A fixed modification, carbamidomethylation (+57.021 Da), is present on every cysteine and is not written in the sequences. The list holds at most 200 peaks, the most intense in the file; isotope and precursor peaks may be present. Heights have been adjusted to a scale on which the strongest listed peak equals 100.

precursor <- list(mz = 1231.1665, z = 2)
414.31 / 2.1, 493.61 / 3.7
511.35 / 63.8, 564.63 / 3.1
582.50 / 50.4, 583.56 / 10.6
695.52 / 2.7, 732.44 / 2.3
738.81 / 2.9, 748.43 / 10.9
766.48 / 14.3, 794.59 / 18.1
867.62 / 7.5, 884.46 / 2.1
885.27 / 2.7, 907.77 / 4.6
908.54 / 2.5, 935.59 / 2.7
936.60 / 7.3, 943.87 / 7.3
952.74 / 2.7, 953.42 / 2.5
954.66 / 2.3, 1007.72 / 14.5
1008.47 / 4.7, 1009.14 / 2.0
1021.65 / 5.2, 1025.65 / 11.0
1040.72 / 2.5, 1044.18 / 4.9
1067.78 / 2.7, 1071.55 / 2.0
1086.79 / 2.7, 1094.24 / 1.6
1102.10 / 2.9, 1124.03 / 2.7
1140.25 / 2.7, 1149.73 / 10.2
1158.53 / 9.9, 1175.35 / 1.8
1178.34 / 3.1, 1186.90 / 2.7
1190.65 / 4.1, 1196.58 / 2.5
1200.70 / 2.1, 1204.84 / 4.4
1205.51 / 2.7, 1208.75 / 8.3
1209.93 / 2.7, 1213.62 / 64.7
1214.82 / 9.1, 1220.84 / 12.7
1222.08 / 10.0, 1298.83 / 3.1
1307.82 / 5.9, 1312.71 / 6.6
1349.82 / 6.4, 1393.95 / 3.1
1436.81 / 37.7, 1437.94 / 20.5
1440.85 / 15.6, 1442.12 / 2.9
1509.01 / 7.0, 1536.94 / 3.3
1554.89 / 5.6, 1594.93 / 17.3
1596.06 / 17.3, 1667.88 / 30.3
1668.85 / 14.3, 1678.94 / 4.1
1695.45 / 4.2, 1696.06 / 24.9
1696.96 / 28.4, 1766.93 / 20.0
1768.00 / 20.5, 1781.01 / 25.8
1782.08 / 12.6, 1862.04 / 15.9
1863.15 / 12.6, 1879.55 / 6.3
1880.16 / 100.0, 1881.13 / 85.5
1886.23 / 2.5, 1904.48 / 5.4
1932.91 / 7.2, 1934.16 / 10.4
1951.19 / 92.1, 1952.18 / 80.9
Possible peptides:
1. LTELTHATSASEAQNILVAPGPIK [near certain, 99%]
PTMs: none; Calculated monoisotopic mass: 2460.3224 Da; Error: -1.6 ppm; Cleavages seen: 16 of 23; Species: Saccharomyces cerevisiae; Measured neutral mass: 2460.318 Da
Peaks accounted for:
- y4, 414.31
- y5, 511.35
- y6, 582.50
- y6 isotope, 583.56
- b6, 695.52
- b7-H2O, 748.43
- b7, 766.48
- y8, 794.59
- b8, 867.62
- y9, 907.77
- b9-H2O, 936.60
- y19 2+, 952.74
- b10-H2O, 1007.72
- y10, 1021.65
- b10, 1025.65
- y11, 1149.73
- b23 2+, 1158.53
- y12, 1220.84
- b13, 1312.71
- y13, 1349.82
- y14, 1436.81
- y14 isotope, 1437.94
- b14, 1440.85
- b15-H2O, 1536.94
- b15, 1554.89
- y16, 1594.93
- y16 isotope, 1596.06
- b16, 1667.88
- b16 isotope, 1668.85
- y17-NH3, 1678.94
- y17, 1696.06
- y17 isotope, 1696.96
- y18, 1766.93
- y18 isotope, 1768.00
- b17, 1781.01
- b17 isotope, 1782.08
- b18-H2O, 1862.04
- b18-H2O isotope, 1863.15
- b18, 1880.16
- b18 isotope, 1881.13
- y19-H2O, 1886.23
- b19-NH3, 1934.16
- b19, 1951.19
- b19 isotope, 1952.18

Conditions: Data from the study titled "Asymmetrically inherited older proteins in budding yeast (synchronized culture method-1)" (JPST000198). Organism of origin: Saccharomyces cerevisiae. Cleavage enzyme: trypsin. Mass spectrometer: LTQ Orbitrap. Fragment tolerance: 0.5 m/z.